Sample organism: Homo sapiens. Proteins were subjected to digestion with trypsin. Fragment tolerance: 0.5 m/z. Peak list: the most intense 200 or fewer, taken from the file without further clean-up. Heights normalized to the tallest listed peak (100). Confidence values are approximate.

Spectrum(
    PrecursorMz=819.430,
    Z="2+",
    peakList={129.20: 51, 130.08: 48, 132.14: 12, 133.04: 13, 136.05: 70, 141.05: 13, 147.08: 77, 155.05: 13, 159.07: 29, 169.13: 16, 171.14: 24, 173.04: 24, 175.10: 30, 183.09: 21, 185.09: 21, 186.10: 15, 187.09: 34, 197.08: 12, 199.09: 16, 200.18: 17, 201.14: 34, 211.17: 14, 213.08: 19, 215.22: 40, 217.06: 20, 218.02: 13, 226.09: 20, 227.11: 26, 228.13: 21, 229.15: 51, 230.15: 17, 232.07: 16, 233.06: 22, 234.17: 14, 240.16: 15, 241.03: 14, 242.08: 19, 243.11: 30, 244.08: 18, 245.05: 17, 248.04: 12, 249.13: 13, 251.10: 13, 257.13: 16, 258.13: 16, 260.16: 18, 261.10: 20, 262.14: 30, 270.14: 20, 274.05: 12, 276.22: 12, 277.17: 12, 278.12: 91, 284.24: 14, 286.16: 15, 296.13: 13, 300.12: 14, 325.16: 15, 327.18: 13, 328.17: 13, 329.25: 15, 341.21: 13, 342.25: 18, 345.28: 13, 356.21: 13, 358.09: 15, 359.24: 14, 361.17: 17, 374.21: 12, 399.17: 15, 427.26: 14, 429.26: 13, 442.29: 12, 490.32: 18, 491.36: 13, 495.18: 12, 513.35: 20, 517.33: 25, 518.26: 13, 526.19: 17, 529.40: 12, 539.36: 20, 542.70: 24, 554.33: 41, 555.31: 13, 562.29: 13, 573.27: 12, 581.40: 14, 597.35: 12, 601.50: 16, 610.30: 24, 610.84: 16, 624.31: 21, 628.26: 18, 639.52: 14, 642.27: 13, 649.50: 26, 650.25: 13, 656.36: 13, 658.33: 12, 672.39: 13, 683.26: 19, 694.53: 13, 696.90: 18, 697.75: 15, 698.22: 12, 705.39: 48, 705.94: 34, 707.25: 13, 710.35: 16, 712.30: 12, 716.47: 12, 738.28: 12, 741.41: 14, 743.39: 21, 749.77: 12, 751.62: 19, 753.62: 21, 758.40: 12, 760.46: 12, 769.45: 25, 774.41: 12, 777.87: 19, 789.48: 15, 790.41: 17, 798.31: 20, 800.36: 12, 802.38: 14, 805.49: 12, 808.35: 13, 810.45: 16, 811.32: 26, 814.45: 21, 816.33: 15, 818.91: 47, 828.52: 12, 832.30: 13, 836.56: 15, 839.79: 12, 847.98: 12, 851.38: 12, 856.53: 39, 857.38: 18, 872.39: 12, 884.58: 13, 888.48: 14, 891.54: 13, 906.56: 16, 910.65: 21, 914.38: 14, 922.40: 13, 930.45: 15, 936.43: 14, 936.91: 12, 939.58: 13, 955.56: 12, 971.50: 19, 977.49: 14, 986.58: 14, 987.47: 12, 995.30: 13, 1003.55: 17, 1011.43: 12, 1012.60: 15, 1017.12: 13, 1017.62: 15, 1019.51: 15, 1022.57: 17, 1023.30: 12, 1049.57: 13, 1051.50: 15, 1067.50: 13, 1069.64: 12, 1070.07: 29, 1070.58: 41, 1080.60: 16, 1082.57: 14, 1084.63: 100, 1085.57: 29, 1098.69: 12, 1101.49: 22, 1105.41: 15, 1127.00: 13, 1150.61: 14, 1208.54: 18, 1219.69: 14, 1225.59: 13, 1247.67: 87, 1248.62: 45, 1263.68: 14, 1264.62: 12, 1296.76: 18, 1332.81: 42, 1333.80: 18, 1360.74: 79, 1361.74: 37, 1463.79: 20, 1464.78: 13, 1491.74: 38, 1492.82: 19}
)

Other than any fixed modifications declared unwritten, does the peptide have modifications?
No modifications to list.

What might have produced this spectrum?
LDLAGRELTDYLMK
Confidence: near certain
Runners-up: none

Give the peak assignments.
129.20 → y_1-18
136.05 → immonium Y
147.08 → y_1
201.14 → a_2
211.17 → b_2-18
229.15 → b_2
260.16 → y_2-18
261.10 → y_2-17
278.12 → y_2
342.25 → b_3
374.21 → y_3-17
442.29 → a_5 or y_7(2+)
554.33 → y_4
555.31 → y_4+i
705.39 → y_12(2+)
810.45 → precursor-18(2+)
1012.60 → y_8
1084.63 → b_10
1085.57 → b_10+i
1225.59 → y_10
1247.67 → b_11
1248.62 → b_11+i
1296.76 → y_11
1360.74 → b_12
1361.74 → b_12+i
1491.74 → b_13
1492.82 → b_13+i

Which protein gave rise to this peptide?
Putative beta-actin-like protein 3 (POTEKP, Q9BYX7), residues 178 to 191; number of other genes with the same peptide: 2.

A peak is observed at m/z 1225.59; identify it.
The ion y_10 gives the peak at m/z 1225.59; it corresponds to the last 10 residues (GRELTDYLMK), charge 1+.

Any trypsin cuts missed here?
Count: 1. Location: after R6.

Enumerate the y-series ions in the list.
y1, y2, y4, y8, y10, y11 and y12.